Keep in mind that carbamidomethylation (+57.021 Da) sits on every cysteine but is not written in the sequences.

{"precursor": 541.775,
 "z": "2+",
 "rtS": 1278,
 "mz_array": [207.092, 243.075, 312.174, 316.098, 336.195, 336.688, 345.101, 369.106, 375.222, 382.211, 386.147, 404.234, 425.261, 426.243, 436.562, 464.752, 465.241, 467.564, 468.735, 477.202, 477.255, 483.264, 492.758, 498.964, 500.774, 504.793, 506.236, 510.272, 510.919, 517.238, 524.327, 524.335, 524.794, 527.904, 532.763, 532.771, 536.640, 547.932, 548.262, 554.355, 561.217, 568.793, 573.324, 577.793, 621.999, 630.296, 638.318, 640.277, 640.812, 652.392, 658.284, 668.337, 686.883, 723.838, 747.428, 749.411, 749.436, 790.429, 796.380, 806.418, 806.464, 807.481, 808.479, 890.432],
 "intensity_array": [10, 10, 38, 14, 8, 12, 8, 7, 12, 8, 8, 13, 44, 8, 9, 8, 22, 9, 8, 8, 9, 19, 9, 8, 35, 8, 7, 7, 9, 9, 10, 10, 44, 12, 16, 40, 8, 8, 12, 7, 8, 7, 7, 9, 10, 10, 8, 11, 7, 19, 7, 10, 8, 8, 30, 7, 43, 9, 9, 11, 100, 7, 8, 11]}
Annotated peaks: 312.17 y2 | 316.10 b3-H2O | 375.22 y6²⁺ | 425.26 y3 | 468.74 y8-NH3²⁺ | 477.26 y8²⁺ | 524.33 y4 | 532.77 precursor-H2O²⁺ | 640.28 b6-H2O | 652.39 y5 | 658.28 b6 | 749.44 y6 | 806.46 y7 | 890.43 b8-H2O
Possible peptides:
- EM[+15.9949]GPQVIHR [99%]
Molecular formula: C45H75N15O14S
Intensity explained: 40%
Bonds covered: 7 of 8
Protein's organism: Candidatus Lokiarchaeum
Neutral mass: 1081.535 Da
Residues whose order the peaks leave open: H8-R9

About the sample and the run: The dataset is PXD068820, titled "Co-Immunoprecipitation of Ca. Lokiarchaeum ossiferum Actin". The sample was prepared from Candidatus Lokiarchaeum ossiferum. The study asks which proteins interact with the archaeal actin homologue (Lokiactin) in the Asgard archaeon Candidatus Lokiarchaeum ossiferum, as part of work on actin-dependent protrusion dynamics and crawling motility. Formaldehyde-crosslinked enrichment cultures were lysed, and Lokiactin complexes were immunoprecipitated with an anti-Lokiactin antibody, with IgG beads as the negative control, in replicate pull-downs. The sample: material: formaldehyde-crosslinked cell lysate; treatment: anti-Lokiactin antibody pull-down; extract: immunoprecipitation, on-bead digest. The protease here was trypsin. Mass spectrometer: timsTOF HT.